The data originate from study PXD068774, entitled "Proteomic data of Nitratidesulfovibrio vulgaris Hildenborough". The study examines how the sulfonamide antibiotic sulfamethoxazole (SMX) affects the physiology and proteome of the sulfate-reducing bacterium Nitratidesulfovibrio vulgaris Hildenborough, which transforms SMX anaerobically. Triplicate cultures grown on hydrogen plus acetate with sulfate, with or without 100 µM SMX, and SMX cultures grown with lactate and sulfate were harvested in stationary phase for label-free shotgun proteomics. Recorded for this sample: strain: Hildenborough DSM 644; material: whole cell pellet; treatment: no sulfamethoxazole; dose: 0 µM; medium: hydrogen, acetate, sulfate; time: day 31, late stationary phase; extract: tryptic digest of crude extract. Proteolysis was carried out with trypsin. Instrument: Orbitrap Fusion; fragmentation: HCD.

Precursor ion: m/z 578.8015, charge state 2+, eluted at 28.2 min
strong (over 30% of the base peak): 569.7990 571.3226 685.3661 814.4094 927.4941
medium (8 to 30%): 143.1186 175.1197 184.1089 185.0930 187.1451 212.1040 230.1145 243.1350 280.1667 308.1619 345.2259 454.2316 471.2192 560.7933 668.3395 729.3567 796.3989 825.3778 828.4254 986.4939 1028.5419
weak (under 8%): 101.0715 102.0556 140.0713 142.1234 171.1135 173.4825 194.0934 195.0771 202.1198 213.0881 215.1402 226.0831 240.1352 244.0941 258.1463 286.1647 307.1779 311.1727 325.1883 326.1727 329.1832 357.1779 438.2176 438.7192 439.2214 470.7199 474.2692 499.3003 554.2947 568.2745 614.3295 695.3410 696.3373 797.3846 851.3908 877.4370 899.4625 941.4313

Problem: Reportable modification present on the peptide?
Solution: No, none to report.

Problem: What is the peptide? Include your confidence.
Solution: QTLENPEGIR
ID confidence: high
Competing matches: nothing close

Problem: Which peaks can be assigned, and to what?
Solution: y1 175.1197, y3 345.2259, y4 474.2692, y5 571.3226, y5(2+) 286.1647, y6 685.3661, y7 814.4094, y8 927.4941, y9 1028.5419, b2 230.1145, y5-NH3 554.2947, y6-NH3 668.3395, y7-H2O 796.3989, y7-NH3 797.3846, b2-H2O 212.1040, b2-NH3 213.0881, b3-H2O 325.1883, b3-NH3 326.1727, b4-H2O 454.2316, b5-H2O 568.2745, b8-H2O 851.3908, a1 101.0715, a2 202.1198, precursor-H2O(2+) 569.7990, int GI-CO 143.1186, int GI 171.1135, int TL-CO 187.1451, int TL 215.1402, int EN-H2O 226.0831, int LE 243.1350, int EN 244.0941, int LEN 357.1779, immonium E 102.0556